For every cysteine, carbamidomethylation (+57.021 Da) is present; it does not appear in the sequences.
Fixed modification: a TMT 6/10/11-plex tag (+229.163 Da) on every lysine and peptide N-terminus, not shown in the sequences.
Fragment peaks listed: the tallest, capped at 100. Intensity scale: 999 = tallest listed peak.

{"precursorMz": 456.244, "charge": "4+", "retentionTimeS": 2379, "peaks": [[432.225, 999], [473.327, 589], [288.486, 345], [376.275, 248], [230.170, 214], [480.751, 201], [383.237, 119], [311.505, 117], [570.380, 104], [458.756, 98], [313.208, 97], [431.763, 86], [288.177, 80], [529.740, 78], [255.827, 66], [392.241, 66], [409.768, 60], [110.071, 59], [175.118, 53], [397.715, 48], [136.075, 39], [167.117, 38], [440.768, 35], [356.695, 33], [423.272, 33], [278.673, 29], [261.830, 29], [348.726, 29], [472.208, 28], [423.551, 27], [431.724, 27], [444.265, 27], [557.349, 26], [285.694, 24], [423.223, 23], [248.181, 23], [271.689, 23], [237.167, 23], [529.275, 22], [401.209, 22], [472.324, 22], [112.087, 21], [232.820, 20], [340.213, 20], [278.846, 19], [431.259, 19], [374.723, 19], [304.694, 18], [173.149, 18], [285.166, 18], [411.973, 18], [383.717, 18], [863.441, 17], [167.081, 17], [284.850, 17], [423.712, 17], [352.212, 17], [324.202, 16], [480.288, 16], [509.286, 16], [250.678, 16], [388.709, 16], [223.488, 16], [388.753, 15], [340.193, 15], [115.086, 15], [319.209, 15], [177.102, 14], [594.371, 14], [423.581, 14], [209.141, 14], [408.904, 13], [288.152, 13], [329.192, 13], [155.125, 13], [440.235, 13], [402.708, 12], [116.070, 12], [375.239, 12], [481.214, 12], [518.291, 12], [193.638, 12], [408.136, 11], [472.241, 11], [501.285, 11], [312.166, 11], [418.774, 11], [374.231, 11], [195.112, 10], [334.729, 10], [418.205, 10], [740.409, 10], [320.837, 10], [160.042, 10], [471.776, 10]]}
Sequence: RRT(ph)AS(ph)PPPPPK (0.99)
Intensity explained: 56%
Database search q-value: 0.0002
Source protein: Serine/arginine repetitive matrix protein 1 (SRRM1, Q8IYB3)
Taxon: Homo sapiens
Measured neutral mass: 1820.947 Da
Fragment ions:
112.09: imm R-NH3
167.12: PP-CO internal
193.64: b1^2
195.11: PP internal
230.17: tag ion
237.17: y2^2
271.69: b2^2
285.69: y3^2
313.21: b3-H3PO4^2
348.73: b4-H3PO4^2
374.23: y5-NH3^2
376.28: y1
388.71: b4-H2O^2
397.72: b4^2
432.23: b5-H3PO4^2
472.21: b5-H2O^2
473.33: y2
480.75: b6-H3PO4^2
481.21: b5^2
529.28: b7-H3PO4^2
529.74: b6^2
570.38: y3
863.44: b5-H3PO4

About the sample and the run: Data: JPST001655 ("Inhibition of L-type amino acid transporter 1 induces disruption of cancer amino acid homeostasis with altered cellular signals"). Material from Homo sapiens was analysed. Enzyme: trypsin. The mass spectrometer used for acquisition was Q Exactive.